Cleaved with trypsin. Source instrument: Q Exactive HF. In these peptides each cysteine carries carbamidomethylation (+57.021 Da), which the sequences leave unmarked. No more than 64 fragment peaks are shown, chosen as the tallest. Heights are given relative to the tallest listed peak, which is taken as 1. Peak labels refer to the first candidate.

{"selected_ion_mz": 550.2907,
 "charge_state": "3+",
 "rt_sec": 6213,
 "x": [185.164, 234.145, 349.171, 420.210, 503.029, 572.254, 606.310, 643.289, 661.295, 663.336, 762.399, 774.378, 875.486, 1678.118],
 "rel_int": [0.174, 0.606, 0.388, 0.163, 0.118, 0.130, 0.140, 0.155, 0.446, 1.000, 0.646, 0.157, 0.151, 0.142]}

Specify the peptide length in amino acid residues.
The peptide has 17 residues.

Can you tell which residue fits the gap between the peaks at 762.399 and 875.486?
Measured gap 113.087 versus residue mass 113.084: a match to leucine or isoleucine (L/I).

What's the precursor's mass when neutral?
1647.850 Da, from (m/z − 1.00728) × 3.

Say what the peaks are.
234.145 [y2], 349.171 [y3], 420.210 [y4], 572.254 [b6-H2O], 606.310 [y6], 643.289 [b7-H2O], 661.295 [b7], 663.336 [y7], 762.399 [y8], 774.378 [b8], 875.486 [y9]

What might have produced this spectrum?
CSAASLAILVGSVADSK
Match probability: 0.99
Other contenders: nothing close